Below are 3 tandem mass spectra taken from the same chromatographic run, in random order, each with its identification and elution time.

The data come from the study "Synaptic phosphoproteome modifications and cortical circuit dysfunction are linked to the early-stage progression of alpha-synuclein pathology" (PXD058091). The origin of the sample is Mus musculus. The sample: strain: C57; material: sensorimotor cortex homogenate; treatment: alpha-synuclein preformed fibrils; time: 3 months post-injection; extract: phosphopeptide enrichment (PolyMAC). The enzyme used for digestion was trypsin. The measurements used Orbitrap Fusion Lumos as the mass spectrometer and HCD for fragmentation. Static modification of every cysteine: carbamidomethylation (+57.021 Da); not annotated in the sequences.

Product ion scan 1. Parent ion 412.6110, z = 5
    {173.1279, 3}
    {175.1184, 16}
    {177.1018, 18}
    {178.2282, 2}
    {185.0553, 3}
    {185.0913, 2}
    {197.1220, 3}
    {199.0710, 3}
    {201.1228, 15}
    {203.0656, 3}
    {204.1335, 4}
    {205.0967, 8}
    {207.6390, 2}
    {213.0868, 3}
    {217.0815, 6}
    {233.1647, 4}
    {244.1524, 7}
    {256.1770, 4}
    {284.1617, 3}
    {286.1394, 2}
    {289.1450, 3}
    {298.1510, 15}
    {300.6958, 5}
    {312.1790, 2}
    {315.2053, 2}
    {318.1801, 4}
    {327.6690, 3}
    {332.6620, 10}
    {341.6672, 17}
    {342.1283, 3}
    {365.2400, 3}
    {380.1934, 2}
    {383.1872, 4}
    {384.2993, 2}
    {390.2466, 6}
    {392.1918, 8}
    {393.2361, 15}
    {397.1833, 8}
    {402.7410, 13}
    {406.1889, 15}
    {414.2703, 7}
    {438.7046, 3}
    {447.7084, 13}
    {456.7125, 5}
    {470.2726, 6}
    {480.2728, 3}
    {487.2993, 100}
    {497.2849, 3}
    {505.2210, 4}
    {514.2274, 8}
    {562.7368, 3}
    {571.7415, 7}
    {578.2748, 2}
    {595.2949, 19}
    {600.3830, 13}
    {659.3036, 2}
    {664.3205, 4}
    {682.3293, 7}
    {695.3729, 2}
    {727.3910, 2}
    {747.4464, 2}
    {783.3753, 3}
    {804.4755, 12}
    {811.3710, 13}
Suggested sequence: RVHSDSETDDIGFIPSKR
Chance of being right: 0.99
Not ruled out: none
Peak labels: 175.12: y1+, 177.10: int. GF-CO, 185.06: int. SD-H2O, 185.09: int. PS, 197.12: b3++, 199.07: int. SE-H2O, 203.07: int. SD, 205.10: int. GF, 217.08: int. SE, 244.15: y4++, 256.18: b2+, 286.14: int. DIG, 289.15: b5-H2O++, 298.15: b5++, 300.70: y5++, 318.18: int. IGF, 332.66: b6-H2O++, 341.67: b6++, 365.24: a3+, 390.25: y3+, 393.24: b3+, 397.18: b7-H2O++, 402.74: y7++, 406.19: b7++, 447.71: b8-H2O++, 456.71: b8++, 470.27: y4-NH3+, 480.27: b4+, 487.30: y4+, 505.22: b9-H2O++, 514.23: b9++, 562.74: b10-H2O++, 571.74: b10++, 578.27: b5-NH3+, 595.29: b5+, 600.38: y5+, 664.32: b6-H2O+, 682.33: b6+, 747.45: y6+, 783.38: a7+, 804.48: y7+, 811.37: b7+
RT (min): 29.1

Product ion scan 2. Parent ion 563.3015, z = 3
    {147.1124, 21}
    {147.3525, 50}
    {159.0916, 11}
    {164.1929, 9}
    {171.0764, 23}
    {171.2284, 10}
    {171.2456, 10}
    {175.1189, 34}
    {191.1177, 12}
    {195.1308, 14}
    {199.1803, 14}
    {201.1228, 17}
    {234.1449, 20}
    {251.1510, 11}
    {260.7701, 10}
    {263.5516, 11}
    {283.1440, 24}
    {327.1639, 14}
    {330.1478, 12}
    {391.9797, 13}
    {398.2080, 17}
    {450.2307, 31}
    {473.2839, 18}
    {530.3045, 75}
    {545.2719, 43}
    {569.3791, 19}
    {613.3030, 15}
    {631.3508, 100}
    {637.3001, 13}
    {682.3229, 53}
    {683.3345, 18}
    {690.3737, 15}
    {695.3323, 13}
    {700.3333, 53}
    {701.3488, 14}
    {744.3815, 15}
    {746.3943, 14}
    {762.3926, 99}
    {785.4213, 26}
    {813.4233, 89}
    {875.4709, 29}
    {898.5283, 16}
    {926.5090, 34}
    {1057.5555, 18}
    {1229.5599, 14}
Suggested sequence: DRGNVASLIMTGLQGR
Chance of being right: 0.99
Not ruled out: none
Peak labels: 175.12: y1+, 201.12: int. SL, 398.21: b8-H2O++, 473.28: y4+, 530.30: y5+, 613.30: b6+, 631.35: y6+, 682.32: b7-H2O+, 700.33: b7+, 744.38: y7-H2O+, 762.39: y7+, 785.42: a8+, 813.42: b8+, 875.47: y8+, 926.51: b9+, 1057.56: b10+
RT (min): 81.0

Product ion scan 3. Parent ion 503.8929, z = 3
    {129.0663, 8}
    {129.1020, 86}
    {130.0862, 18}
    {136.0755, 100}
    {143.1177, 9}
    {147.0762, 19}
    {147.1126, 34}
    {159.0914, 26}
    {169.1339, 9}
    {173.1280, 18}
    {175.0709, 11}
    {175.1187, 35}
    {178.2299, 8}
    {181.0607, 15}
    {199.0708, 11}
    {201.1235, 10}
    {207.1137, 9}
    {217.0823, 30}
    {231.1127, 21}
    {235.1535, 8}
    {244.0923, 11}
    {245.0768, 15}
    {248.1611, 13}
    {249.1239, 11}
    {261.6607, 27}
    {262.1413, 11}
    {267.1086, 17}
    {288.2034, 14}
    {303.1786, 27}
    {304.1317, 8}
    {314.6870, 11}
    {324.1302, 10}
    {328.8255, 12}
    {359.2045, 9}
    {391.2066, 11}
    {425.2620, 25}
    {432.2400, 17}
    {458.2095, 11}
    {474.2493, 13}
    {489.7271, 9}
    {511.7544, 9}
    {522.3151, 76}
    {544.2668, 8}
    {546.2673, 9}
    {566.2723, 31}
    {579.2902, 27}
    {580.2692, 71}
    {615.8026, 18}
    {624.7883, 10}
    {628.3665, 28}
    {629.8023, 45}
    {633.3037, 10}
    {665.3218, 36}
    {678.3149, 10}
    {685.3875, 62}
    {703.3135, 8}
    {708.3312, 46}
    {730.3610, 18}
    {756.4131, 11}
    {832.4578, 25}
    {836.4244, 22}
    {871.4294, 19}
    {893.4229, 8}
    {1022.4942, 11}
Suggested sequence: DENEWKEFEQR
Chance of being right: 0.99
Not ruled out: none
Peak labels: 159.09: imm(W), 175.12: y1+, 217.08: a2+, 245.08: b2+, 303.18: y2+, 511.75: y7++, 579.29: y4+, 624.79: y9-NH3++, 633.30: y9++, 708.33: y5+, 836.42: y6+, 1022.49: y7+
RT (min): 40.4